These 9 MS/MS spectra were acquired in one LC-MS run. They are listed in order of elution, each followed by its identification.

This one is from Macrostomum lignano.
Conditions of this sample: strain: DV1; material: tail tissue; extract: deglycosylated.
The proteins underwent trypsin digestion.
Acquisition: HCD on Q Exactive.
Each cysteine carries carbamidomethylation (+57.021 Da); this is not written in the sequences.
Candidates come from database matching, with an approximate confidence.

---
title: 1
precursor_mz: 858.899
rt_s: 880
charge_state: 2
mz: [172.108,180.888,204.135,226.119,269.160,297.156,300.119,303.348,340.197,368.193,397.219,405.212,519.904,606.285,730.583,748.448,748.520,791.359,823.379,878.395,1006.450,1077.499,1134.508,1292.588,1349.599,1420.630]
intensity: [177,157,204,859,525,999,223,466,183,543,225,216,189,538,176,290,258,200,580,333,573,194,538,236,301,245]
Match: APGAAGGTGAGASGGAGGSGSGGK
Confidence: almost certain
PTMs: none; Share of listed intensity explained: 77%
Fragment ions: 204.135 is y2, 405.212 is y5, 606.285 is y8, 791.359 is y11, 878.395 is y12, 1006.450 is y14, 1077.499 is y15, 1134.508 is y16, 1292.588 is y18, 1349.599 is y19, 1420.630 is y20, 823.379 is y23++, 226.119 is b3, 297.156 is b4, 368.193 is b5, 269.160 is a4, 340.197 is a5

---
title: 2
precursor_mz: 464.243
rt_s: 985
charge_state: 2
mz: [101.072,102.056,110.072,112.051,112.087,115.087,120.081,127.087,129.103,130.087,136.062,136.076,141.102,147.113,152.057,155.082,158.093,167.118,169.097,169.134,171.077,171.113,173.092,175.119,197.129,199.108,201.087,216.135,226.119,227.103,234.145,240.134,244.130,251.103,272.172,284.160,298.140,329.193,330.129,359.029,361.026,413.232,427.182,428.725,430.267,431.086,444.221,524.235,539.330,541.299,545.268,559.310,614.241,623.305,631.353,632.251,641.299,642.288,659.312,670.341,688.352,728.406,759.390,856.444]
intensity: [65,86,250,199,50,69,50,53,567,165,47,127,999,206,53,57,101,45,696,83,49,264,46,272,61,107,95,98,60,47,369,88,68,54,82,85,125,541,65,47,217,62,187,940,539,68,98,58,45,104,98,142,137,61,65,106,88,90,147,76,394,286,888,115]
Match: APAEEPVSK
Confidence: almost certain
PTMs: none; Share of listed intensity explained: 65%
Fragment ions: 147.113 is y1, 234.145 is y2, 430.267 is y4, 559.310 is y5, 688.352 is y6, 759.390 is y7, 856.444 is y8, 428.725 is y8++, 169.097 is b2, 240.134 is b3, 129.103 is y1-H2O, 130.087 is y1-NH3, 216.135 is y2-H2O, 541.299 is y5-H2O, 670.341 is y6-H2O, 141.102 is a2, 169.134 is internal-PV-CO, 173.092 is internal-AE-CO, 197.129 is internal-PV, 199.108 is internal-EP-CO, 201.087 is internal-AE, 227.103 is internal-EP, 284.160 is internal-PVS, 298.140 is internal-PAE, 330.129 is internal-AEE, 427.182 is internal-PAEE, 524.235 is internal-PAEEP, 623.305 is internal-PAEEPV, 102.056 is imm. E

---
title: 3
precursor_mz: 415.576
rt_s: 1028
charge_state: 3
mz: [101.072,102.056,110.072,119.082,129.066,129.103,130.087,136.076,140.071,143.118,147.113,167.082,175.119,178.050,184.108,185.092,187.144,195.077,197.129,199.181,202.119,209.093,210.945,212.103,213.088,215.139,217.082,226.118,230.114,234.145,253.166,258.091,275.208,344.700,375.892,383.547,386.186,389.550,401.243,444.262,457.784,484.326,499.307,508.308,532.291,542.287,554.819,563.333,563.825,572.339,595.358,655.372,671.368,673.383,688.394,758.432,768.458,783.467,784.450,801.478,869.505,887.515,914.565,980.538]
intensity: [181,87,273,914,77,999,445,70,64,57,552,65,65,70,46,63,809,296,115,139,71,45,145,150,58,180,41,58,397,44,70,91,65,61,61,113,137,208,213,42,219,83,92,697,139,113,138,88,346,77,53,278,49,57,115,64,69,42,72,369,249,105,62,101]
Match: TQTIIRPCKK
Confidence: almost certain
PTMs: only the fixed ones; Share of listed intensity explained: 52%
Fragment ions: 147.113 is y1, 275.208 is y2, 532.291 is y4, 688.394 is y5, 344.700 is y5++, 801.478 is y6, 401.243 is y6++, 914.565 is y7, 457.784 is y7++, 508.308 is y8++, 572.339 is y9++, 230.114 is b2, 129.103 is y1-H2O, 130.087 is y1-NH3, 671.368 is y5-NH3, 784.450 is y6-NH3, 499.307 is y8-H2O++, 563.333 is y9-H2O++, 563.825 is y9-NH3++, 212.103 is b2-H2O, 213.088 is b2-NH3, 202.119 is a2, 386.186 is internal-PCK, 484.326 is internal-TIIR, 542.287 is internal-RPCK, 101.072 is imm. Q

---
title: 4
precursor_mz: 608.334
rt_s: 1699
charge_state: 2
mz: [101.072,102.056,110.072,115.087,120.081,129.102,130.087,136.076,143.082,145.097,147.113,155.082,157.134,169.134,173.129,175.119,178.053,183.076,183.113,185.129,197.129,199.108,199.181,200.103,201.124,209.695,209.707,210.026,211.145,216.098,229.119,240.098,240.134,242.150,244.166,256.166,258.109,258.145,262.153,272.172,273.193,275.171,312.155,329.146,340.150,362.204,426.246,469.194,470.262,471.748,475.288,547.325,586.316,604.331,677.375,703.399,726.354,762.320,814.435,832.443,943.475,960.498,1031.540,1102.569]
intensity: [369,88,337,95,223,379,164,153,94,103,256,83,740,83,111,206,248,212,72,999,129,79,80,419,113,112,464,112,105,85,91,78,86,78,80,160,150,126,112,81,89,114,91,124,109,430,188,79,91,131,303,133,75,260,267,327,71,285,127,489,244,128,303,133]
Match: LAAQEVELSQK
Confidence: almost certain
PTMs: none; Share of listed intensity explained: 63%
Fragment ions: 147.113 is y1, 275.171 is y2, 362.204 is y3, 475.288 is y4, 604.331 is y5, 703.399 is y6, 832.443 is y7, 960.498 is y8, 1031.540 is y9, 1102.569 is y10, 185.129 is b2, 256.166 is b3, 129.102 is y1-H2O, 130.087 is y1-NH3, 258.145 is y2-NH3, 586.316 is y5-H2O, 814.435 is y7-H2O, 943.475 is y8-NH3, 471.748 is y8-H2O++, 157.134 is a2, 115.087 is internal-AA-CO, 143.082 is internal-AA, 173.129 is internal-LS-CO, 183.113 is internal-LS-H2O, 200.103 is internal-AQ, 201.124 is internal-LS, 216.098 is internal-SQ, 229.119 is internal-EV, 240.098 is internal-QE-H2O, 258.109 is internal-QE, 329.146 is internal-AQE, 101.072 is imm. Q, 102.056 is imm. E

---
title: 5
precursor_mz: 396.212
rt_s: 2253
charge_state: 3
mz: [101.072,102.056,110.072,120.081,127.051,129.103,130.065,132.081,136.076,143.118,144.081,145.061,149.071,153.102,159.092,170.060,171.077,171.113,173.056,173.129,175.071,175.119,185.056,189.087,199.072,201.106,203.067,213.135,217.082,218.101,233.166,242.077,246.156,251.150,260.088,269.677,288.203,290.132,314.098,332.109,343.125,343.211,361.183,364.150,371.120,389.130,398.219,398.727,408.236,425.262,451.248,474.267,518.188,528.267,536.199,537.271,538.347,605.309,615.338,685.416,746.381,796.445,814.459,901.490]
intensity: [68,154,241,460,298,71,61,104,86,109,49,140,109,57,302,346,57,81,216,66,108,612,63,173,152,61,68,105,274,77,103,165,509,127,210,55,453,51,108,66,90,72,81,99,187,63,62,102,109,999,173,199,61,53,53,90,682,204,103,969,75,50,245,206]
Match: IGDSEFIHLR
Confidence: almost certain
PTMs: none; Share of listed intensity explained: 70%; From protein: Cystatin domain-containing protein (BOX15_Mlig006317g1, A0A267EKP9)
Fragment ions: 175.119 is y1, 288.203 is y2, 425.262 is y3, 213.135 is y3++, 538.347 is y4, 269.677 is y4++, 685.416 is y5, 343.211 is y5++, 814.459 is y6, 901.490 is y7, 451.248 is y7++, 537.271 is y9++, 171.113 is b2, 408.236 is y3-NH3, 796.445 is y6-H2O, 398.727 is y6-H2O++, 528.267 is y9-H2O++, 153.102 is b2-H2O, 143.118 is a2, 145.061 is internal-GD-CO, 173.056 is internal-GD, 175.071 is internal-DS-CO, 185.056 is internal-DS-H2O, 189.087 is internal-SE-CO, 199.072 is internal-SE-H2O, 203.067 is internal-DS, 217.082 is internal-SE, 242.077 is internal-GDS-H2O, 251.150 is internal-IH, 260.088 is internal-GDS, 314.098 is internal-DSE-H2O, 332.109 is internal-DSE, 364.150 is internal-SEF, 389.130 is internal-GDSE, 398.219 is internal-FIH, 102.056 is imm. E, 110.072 is imm. H, 120.081 is imm. F

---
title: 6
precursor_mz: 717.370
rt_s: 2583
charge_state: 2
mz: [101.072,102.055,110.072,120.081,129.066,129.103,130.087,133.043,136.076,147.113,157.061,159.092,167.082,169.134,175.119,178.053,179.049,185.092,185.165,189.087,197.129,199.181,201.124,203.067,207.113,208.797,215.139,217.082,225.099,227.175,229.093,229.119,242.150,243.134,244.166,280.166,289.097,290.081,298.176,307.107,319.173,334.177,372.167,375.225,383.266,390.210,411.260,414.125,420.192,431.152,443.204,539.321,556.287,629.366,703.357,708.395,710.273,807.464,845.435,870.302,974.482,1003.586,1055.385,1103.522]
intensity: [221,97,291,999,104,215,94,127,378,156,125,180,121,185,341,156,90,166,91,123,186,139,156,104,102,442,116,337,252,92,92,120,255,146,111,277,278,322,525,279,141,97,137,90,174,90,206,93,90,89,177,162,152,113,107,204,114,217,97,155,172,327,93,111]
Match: SDGGNPVVGYLVEK
Confidence: highly likely
PTMs: none; Share of listed intensity explained: 17%
Fragment ions: 147.113 is y1, 375.225 is y3, 708.395 is y6, 807.464 is y7, 1003.586 is y9, 203.067 is b2, 431.152 is b5, 129.103 is y1-H2O, 130.087 is y1-NH3, 414.125 is b5-NH3, 102.055 is imm. E, 136.076 is imm. Y

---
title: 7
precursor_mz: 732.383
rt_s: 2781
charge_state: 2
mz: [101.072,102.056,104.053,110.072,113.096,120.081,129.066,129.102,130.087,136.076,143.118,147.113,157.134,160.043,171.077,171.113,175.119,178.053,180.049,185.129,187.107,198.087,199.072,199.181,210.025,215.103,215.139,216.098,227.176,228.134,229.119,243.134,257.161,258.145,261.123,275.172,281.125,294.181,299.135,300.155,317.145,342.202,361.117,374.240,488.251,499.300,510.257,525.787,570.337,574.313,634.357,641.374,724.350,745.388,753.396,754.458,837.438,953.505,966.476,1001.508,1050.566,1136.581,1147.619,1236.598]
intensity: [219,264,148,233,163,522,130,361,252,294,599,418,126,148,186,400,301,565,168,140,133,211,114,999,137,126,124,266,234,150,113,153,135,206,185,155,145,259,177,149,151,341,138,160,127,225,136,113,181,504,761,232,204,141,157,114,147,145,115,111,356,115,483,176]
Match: QSTPPSLFQTMVK
Confidence: almost certain
PTMs: none; Share of listed intensity explained: 30%
Fragment ions: 147.113 is y1, 753.396 is y6, 953.505 is y8, 1050.566 is y9, 525.787 is y9++, 1147.619 is y10, 574.313 is y10++, 216.098 is b2, 317.145 is b3, 129.102 is y1-H2O, 130.087 is y1-NH3, 198.087 is b2-H2O, 199.072 is b2-NH3, 299.135 is b3-H2O, 101.072 is a1, 104.053 is imm. M, 120.081 is imm. F

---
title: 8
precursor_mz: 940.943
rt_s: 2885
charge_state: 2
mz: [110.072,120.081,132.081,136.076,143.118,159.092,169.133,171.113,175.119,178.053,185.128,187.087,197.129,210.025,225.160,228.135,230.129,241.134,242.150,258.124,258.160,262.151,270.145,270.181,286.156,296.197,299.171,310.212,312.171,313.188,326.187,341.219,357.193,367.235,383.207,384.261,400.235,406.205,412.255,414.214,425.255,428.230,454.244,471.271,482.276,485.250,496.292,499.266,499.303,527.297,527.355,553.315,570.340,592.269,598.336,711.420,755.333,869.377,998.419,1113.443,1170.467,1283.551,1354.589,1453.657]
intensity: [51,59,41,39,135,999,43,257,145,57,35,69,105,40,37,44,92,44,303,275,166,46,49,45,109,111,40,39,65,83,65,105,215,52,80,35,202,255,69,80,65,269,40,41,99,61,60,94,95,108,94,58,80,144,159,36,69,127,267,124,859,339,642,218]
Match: GLAWVAIGDENYGEGSSR
Confidence: almost certain
PTMs: none; Share of listed intensity explained: 77%
Fragment ions: 175.119 is y1, 262.151 is y2, 406.205 is y4, 592.269 is y6, 755.333 is y7, 869.377 is y8, 998.419 is y9, 1113.443 is y10, 1170.467 is y11, 1283.551 is y12, 1354.589 is y13, 1453.657 is y14, 171.113 is b2, 242.150 is b3, 428.230 is b4, 527.297 is b5, 598.336 is b6, 711.420 is b7, 143.118 is a2, 400.235 is a4, 499.303 is a5, 570.340 is a6, 185.128 is internal-LA, 230.129 is internal-AW-CO, 258.124 is internal-AW, 258.160 is internal-WV-CO, 286.156 is internal-WV, 341.219 is internal-VAIG, 357.193 is internal-AWV, 136.076 is imm. Y, 159.092 is imm. W

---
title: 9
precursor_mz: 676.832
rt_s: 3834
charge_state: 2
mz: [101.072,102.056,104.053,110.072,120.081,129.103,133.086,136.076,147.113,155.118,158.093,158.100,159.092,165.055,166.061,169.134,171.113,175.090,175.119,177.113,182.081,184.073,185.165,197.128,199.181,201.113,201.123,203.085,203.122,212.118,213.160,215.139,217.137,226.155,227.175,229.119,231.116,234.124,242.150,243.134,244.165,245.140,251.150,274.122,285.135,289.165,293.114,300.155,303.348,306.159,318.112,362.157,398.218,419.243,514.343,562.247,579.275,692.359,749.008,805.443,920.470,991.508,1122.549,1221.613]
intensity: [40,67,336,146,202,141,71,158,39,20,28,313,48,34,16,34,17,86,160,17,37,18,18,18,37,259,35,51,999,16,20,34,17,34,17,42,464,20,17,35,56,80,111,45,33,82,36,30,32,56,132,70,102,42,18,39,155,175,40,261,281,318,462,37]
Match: MVMADLLCLMR
Confidence: almost certain
PTMs: only the fixed ones; Share of listed intensity explained: 64%
Fragment ions: 175.119 is y1, 306.159 is y2, 419.243 is y3, 579.275 is y4, 692.359 is y5, 805.443 is y6, 920.470 is y7, 991.508 is y8, 1122.549 is y9, 1221.613 is y10, 231.116 is b2, 362.157 is b3, 158.093 is y1-NH3, 562.247 is y4-NH3, 203.122 is a2, 175.090 is internal-MA-CO, 199.181 is internal-LL-CO, 201.123 is internal-DL-CO, 203.085 is internal-MA, 227.175 is internal-LL, 229.119 is internal-DL, 274.122 is internal-LC, 300.155 is internal-ADL, 318.112 is internal-MAD, 104.053 is imm. M